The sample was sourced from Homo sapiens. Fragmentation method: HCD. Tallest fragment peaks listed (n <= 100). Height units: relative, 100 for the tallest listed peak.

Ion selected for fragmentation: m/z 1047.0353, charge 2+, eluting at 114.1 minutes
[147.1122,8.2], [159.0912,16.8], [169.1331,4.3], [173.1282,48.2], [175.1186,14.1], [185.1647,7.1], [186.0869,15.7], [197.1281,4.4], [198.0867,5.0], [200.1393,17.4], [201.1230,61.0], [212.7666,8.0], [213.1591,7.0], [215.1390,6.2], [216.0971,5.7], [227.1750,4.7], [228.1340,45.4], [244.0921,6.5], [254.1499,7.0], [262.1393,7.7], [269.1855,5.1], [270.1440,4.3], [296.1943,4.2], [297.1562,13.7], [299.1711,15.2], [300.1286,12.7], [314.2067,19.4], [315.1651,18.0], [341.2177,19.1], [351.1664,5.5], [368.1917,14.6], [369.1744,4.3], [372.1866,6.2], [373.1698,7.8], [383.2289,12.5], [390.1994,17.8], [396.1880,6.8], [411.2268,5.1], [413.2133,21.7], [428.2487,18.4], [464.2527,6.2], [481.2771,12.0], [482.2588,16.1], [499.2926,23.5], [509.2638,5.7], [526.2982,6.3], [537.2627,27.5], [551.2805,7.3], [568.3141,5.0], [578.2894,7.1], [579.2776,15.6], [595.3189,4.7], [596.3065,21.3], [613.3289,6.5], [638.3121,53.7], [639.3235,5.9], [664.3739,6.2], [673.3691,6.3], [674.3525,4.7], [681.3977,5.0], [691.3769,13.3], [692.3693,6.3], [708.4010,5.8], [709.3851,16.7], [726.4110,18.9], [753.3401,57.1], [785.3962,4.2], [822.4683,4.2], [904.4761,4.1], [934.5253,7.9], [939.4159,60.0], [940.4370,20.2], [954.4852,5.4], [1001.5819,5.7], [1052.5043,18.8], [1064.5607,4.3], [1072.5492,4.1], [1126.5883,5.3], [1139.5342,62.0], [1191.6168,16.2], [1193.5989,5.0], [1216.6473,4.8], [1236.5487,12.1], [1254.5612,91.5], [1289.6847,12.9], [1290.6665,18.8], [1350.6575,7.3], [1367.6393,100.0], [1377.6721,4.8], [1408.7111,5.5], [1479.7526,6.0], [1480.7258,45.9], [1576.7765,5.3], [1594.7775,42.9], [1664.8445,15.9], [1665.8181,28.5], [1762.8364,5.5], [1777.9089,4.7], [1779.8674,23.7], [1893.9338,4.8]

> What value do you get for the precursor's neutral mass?
(m/z − 1.00728) × 2 = 2092.056 Da.

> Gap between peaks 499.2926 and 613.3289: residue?
Delta = 114.0363; match: asparagine (N) (residue mass 114.0429).

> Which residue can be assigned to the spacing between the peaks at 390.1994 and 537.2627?
Between the peaks lies a gap of 147.0633, matching phenylalanine (F), for which the residue mass is 147.0684.

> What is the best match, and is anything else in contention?
#1 SLLNANLLDSLWDTFQN(deam)K: 98%

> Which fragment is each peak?
1367.6393: y11, 1254.5612: y10, 1139.5342: y9, 201.1230: b2, 939.4159: y7, 753.3401: y6, 638.3121: y5, 173.1282: a2, 1480.7258: y12, 228.1340: int. LN, 1594.7775: y13, 1665.8181: y14, 537.2627: y4, 1779.8674: y15, 499.2926: b5, 413.2133: int. LNAN, 596.3065: b6-NH3, 314.2067: b3, 341.2177: int. LLN, 726.4110: b7, 1052.5043: y8, 428.2487: b4, 390.1994: y3, 200.1393: int. LN-CO, 159.0912: imm. W, 709.3851: b7-NH3, 482.2588: b5-NH3, 186.0869: int. NA, 299.1711: int. LNA, 300.1286: int. NAN, 1236.5487: y10-H2O, 481.2771: b5-H2O, 147.1122: y1, 373.1698: y3-NH3, 262.1393: y2, 613.3289: b6, 244.0921: int. QN(deam), 372.1866: y3-H2O, 708.4010: b7-H2O, 216.0971: int. QN(deam)-CO, 1762.8364: y15-NH3, 1576.7765: y13-H2O, 411.2268: b4-NH3, 227.1750: int. LL, 595.3189: b6-H2O, 296.1943: b3-H2O, 822.4683: b8-NH3

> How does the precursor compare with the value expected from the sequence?
m/z calculated: 1047.0311. Resulting error: +4.0 ppm.

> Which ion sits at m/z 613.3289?
m/z 613.3289 is b6: the first 6 residues (SLLNAN), charge 1+.

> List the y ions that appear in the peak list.
y1, y2, y3, y4, y5, y6, y7, y8, y9, y10, y11, y12, y13, y14 and y15.